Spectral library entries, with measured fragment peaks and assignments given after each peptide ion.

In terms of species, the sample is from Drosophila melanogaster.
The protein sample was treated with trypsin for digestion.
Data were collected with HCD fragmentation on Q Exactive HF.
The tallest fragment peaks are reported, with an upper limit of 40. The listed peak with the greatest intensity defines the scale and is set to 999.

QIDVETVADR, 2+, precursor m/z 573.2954
101.071 140 <a1+>
129.066 200
129.102 111
158.092 80 <y1-NH3+>
159.113 72
169.133 85
175.119 663 <y1+>
187.108 315 <int(DV-CO)>
196.145 679
197.129 526
214.155 720 <a2+>
215.102 75 <int(DV)>
224.139 154 <b2-H2O+>
225.123 174 <b2-NH3+>
229.117 70 <int(ID)>
242.150 89 <b2+>
276.165 89
290.147 71 <y2+>
339.166 243 <b3-H2O+>
340.149 256 <b3-NH3+>
344.157 104 <y3-NH3+>
361.183 240 <y3+>
411.224 160
439.219 70 <b4-NH3+>
460.252 204 <y4+>
501.268 134
519.252 211
561.299 621 <y5+>
564.288 405 <prec-H2O++>
614.354 126
647.310 121
672.330 177 <y6-H2O+>
690.342 809 <y6+>
693.338 107
713.424 74
782.442 118
789.411 346 <y7+>
817.417 134
904.437 999 <y8+>
1017.526 80 <y9+>
Confidence in the match: 99%

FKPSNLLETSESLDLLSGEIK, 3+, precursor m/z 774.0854
101.071 66
102.055 163 <imm E>
110.072 109
120.081 375 <imm F>
129.102 999 <y1-H2O+>
130.087 86 <y1-NH3+>
136.076 139
147.113 152 <y1+>
171.076 81 <int(TS-H2O)>
173.129 104 <int(SL-CO)>
189.087 63 <int(TS)>
199.072 65 <int(SE-H2O)>
199.180 66
201.124 129 <int(SL)>
217.082 87 <int(SE)>
229.118 82 <int(LD)>
243.133 71 <int(LE)>
260.197 207 <y2+>
274.103 127 <int(SGE)>
276.171 217 <b2+>
299.135 133 <int(PSN)>
316.151 85 <int(SLD)>
384.224 84
387.191 91 <int(LSGE)>
412.219 201 <int(PSNL)>
446.261 167 <y4+>
525.305 106 <int(PSNLL)>
533.294 443 <y5+>
571.322 80
646.379 310 <y6+>
654.345 109 <int(PSNLLE)>
687.383 96 <b6+>
759.463 210 <y7+>
800.470 80 <b7+>
874.489 455 <y8+>
929.509 90 <b8+>
987.574 145 <y9+>
1074.605 224 <y10+>
1203.647 77 <y11+>
1290.678 57 <y12+>
Confidence in the match: 99%

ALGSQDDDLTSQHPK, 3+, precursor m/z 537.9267
101.071 375 <imm Q>
110.072 161 <imm H>
112.051 216
120.081 76
127.050 73
127.086 105
129.102 541 <y1-H2O+>
130.086 144 <y1-NH3+>
136.062 206
136.076 128
143.118 76
147.113 214 <y1+>
150.077 157
157.134 999 <a2+>
169.098 109
185.129 222 <b2+>
187.108 160
187.144 315
189.087 75 <int(TS)>
215.103 162
216.097 107 <int(SQ)>
226.155 116 <y2-H2O+>
244.093 74 <int(QD)>
244.166 452 <y2+>
381.223 145 <y3+>
454.206 93 <int(TSQH)>
553.767 228
596.314 205 <y5+>
610.305 135
633.794 94
660.832 138
690.324 94
697.362 304 <y6+>
709.832 90
718.346 161
810.450 107 <y7+>
925.467 90 <y8+>
1040.500 93 <y9+>
1106.523 194
1155.521 151 <y10+>
Confidence in the match: 99%

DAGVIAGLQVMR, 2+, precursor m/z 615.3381
101.071 44 <imm Q>
110.072 29
120.081 51
129.102 212 <int(GV-CO)>
136.076 30
157.097 34 <int(GV)>
157.134 32 <int(IA-CO)>
159.076 176 <a2+>
175.119 169 <y1+>
185.128 44 <int(IA)>
185.165 38
187.071 406 <b2+>
199.071 56
213.087 28
228.134 72 <int(QV)>
242.150 71 <int(LQ)>
244.093 999 <b3+>
270.181 30 <int(GVI)>
289.133 48 <y2-NH3+>
297.156 45
299.171 60 <int(GLQ)>
306.159 59 <y2+>
315.166 343 <a4+>
341.219 30 <int(LQV)>
343.161 336 <b4+>
370.209 54 <int(AGLQ)>
388.202 29 <y3-NH3+>
398.240 30 <int(GLQV)>
405.228 40 <y3+>
414.199 38
456.246 27 <b5+>
469.278 33
533.287 89 <y4+>
646.371 61 <y5+>
703.392 545 <y6+>
757.406 33 <y7-NH3+>
774.429 801 <y7+>
887.513 858 <y8+>
986.590 26 <y9+>
1043.608 63 <y10+>
Confidence in the match: 99%

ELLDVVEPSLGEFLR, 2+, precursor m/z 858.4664
110.071 46
120.080 119 <imm F>
129.101 68
131.117 44
136.075 67
175.118 80 <y1+>
187.106 50
197.127 62
215.104 58
215.138 293 <a2+>
225.122 80 <b2-H2O+>
229.117 199 <int(LD)>
242.148 67
243.132 294 <b2+>
297.179 43
328.185 100 <int(LDV)>
338.206 103 <b3-H2O+>
342.201 94 <int(LLD)>
344.143 63
407.227 58
435.270 57 <y3+>
443.209 38 <int(DVVE)>
453.232 183 <b4-H2O+>
457.226 123
471.243 174 <b4+>
524.304 37
525.294 47
542.318 55 <a5+>
552.299 54 <b5-H2O+>
556.295 46
570.310 92 <b5+>
621.330 62 <y5+>
901.478 47 <y8-NH3+>
918.499 999 <y8+>
1029.533 66 <y9-H2O+>
1047.541 416 <y9+>
1146.608 545 <y10+>
1245.679 123 <y11+>
1360.702 195 <y12+>
1473.784 45 <y13+>
Confidence in the match: 99%